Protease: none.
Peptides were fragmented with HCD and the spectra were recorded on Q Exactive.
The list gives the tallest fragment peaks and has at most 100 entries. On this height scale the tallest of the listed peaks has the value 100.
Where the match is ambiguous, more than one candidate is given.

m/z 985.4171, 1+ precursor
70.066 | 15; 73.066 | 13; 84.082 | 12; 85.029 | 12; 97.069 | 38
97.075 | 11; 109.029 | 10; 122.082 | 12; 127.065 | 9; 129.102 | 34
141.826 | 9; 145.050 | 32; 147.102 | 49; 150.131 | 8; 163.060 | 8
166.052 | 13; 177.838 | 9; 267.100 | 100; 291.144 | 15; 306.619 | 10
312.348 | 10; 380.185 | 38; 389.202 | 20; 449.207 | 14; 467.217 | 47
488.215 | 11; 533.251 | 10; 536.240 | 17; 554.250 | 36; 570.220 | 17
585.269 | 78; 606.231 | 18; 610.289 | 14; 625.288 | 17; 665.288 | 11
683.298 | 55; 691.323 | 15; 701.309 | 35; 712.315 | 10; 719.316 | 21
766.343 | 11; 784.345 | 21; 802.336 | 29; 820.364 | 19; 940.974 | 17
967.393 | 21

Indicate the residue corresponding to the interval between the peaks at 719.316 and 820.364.
The interval measures 101.048 and matches threonine (T), residue mass 101.048.

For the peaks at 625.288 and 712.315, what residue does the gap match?
Observed 87.027, residue mass 87.032, matched to serine (S).

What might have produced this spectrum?
* GESSASSLTM[+15.9949] 0.99

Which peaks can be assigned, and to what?
m/z 166.052: y1
m/z 267.100: y2
m/z 380.185: y3
m/z 389.202: SSLT internal
m/z 449.207: y4-H2O
m/z 467.217: y4
m/z 536.240: y5-H2O
m/z 554.250: y5
m/z 606.231: b7
m/z 625.288: y6
m/z 691.323: a8
m/z 701.309: b8-H2O
m/z 712.315: y7
m/z 719.316: b8
m/z 820.364: b9
m/z 967.393: precursor-H2O

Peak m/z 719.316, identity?
m/z 719.316 is assigned as b8, that is, the first 8 residues (GESSASSL), charge 1+.

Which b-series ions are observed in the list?
b7, b8 and b9.